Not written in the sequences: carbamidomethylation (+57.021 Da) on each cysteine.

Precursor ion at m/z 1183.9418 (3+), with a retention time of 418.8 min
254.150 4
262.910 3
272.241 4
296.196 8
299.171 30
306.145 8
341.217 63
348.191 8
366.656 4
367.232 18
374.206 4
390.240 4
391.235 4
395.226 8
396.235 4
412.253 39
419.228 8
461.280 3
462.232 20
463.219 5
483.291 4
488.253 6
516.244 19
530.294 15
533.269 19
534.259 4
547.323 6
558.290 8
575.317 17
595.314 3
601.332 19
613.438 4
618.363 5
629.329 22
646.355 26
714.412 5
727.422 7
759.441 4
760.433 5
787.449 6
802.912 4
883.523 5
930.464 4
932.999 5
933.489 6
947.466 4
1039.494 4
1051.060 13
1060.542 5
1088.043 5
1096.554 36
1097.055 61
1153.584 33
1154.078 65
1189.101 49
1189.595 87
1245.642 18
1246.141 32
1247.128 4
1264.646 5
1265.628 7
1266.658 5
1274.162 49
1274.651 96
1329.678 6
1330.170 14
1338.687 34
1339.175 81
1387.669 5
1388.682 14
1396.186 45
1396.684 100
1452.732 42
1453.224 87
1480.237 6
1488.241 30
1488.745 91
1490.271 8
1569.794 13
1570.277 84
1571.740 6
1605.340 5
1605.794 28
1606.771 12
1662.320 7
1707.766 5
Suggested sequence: LNIAYALDEGLANPTEEFIVYNSERPIWGVR, 0.90
Calculated mass: 3548.7940 Da; Error: +2.7 ppm; Intensity explained: 68%; Protein: N-acyl-aliphatic-L-amino acid amidohydrolase (TRIADDRAFT_50344, B3RWV3); Protein positions: 162-192; Precursor neutral mass: 3548.804 Da; Stretches of unproven order: L1-I3, P14-E16, E17-E24, P26-R31
Peak labels:
- 299.171: int NIA
- 306.145: int AYA
- 341.217: b3
- 348.191: int IAY
- 395.226: b4-NH3
- 412.253: b4
- 419.228: int IAYA
- 462.232: int NIAY
- 463.219: int YALD
- 547.323: a5
- 558.290: b5-NH3
- 575.317: b5
- 618.363: a6
- 629.329: b6-NH3
- 646.355: b6
- 727.422: y6
- 759.441: b7
- 883.523: y7
- 932.999: y15++
- 1060.542: b10
- 1088.043: y18-NH3++
- 1096.554: y18++
- 1097.055: y18++ M+1
- 1153.584: y19++
- 1154.078: y19++ M+1
- 1189.101: y20++
- 1189.595: y20++ M+1
- 1245.642: y21++
- 1246.141: y21++ M+1
- 1265.628: y22-NH3++
- 1274.162: y22++
- 1329.678: y23-H2O++
- 1330.170: y23-NH3++
- 1338.687: y23++
- 1387.669: y24-NH3++
- 1396.186: y24++
- 1396.684: y24++ M+1
- 1452.732: y25++
- 1453.224: y25++ M+1
- 1488.241: y26++
- 1488.745: y26++ M+1
- 1569.794: y27++

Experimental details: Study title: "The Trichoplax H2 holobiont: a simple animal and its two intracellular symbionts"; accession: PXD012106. This sample is of Trichoplax sp. H2 origin. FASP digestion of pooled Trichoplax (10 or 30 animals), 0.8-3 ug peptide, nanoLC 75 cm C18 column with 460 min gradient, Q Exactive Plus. Sample conditions: material: whole animals. Protein digestion was performed with trypsin. Fragmentation: HCD.